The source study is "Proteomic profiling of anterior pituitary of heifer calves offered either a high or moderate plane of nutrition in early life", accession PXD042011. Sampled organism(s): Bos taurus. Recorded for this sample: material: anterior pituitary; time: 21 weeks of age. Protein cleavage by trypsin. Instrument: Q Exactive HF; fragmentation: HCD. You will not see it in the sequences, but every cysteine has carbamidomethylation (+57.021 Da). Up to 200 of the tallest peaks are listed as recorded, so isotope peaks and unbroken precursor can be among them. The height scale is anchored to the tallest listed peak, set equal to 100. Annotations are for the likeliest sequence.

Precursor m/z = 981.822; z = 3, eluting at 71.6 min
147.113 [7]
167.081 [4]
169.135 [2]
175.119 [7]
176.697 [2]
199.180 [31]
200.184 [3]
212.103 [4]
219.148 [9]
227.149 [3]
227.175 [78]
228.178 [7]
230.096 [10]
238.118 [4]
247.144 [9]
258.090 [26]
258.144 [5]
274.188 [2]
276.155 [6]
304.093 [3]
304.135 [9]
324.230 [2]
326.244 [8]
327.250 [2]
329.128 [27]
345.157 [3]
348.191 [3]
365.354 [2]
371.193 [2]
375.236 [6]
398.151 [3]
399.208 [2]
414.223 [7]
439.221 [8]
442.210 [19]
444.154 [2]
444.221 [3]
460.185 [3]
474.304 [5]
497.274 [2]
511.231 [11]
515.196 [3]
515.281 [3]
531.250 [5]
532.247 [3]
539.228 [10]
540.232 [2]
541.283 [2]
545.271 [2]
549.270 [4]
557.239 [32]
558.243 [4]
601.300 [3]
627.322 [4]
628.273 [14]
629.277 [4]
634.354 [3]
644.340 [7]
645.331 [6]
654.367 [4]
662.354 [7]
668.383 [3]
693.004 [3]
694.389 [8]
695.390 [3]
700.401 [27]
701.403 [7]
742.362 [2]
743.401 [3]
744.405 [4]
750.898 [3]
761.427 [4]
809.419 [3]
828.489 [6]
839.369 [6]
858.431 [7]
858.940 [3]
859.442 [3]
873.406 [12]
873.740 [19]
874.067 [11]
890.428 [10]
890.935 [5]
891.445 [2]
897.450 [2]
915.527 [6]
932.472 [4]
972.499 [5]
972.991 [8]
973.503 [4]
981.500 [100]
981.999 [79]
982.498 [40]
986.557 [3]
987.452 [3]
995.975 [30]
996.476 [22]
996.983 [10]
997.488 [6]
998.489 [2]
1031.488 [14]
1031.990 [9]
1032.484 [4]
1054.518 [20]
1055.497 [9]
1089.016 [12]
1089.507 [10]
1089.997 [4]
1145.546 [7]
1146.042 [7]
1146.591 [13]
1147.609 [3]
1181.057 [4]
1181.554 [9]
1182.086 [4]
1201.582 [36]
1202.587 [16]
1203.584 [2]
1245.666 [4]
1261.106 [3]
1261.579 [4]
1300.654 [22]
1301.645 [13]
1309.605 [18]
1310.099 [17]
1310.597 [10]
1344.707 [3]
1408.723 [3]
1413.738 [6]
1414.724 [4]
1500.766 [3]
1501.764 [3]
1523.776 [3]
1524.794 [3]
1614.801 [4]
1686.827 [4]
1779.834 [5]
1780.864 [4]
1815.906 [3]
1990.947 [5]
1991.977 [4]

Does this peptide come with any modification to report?
Modifications to report: none.

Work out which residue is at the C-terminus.
R (arginine).

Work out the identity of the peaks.
y1 (175.119), a2 (199.180), a2 isotope (200.184), b2 (227.175), b2 isotope (228.178), y2 (274.188), b3 (326.244), b3 isotope (327.250), internal PCA (329.128), internal CAL (345.157), internal ALDA (371.193), y3 (375.236), internal PCAL (442.210), internal CALD (460.185), y4 (474.304), internal PCALD (557.239), internal PCALD isotope (558.243), internal PCALDA (628.273), internal PCALDA isotope (629.277), b6 (654.367), y6 (700.401), y6 isotope (701.403), y7 (828.489), y23^3 (873.406), y23^3 isotope (873.740), y23^3 2nd isotope (874.067), y15^2 (890.428), y15^2 isotope (890.935), y8 (915.527), y9 (986.557), y17-NH3^2 (987.452), y17^2 (995.975), y17^2 isotope (996.476), y17^2 2nd isotope (996.983), y18^2 (1031.488), y18^2 isotope (1031.990), y18^2 2nd isotope (1032.484), y19^2 (1089.016), y20^2 (1145.546), y20^2 isotope (1146.042), y10 (1146.591), y21^2 (1181.057), y21^2 isotope (1181.554), y11 (1245.666), y22^2 (1261.106), y23^2 (1309.605), y23^2 isotope (1310.099), y23^2 2nd isotope (1310.597), y12 (1408.723), y15 (1779.834), b16-NH3 (1780.864), y17 (1990.947)

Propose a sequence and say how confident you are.
LLVPCALDAPNPNCYVCASKPEVTVR
Certainty: confident
Probably co-isolated: VFTNSLVFGTSDRVYEK, 2+, precursor 981.50. Ions: y1 (147.113), b2 (247.144), y2 (276.155), b3 (348.191), y3 (439.221), b5 (549.270), b6 (662.354), y5 (694.389), y6 (809.419), y8 (997.488), y9 (1054.518), y10 (1201.582), y11 (1300.654), y12 (1413.738), y13 (1500.766), b14 (1523.776), y14 (1614.801)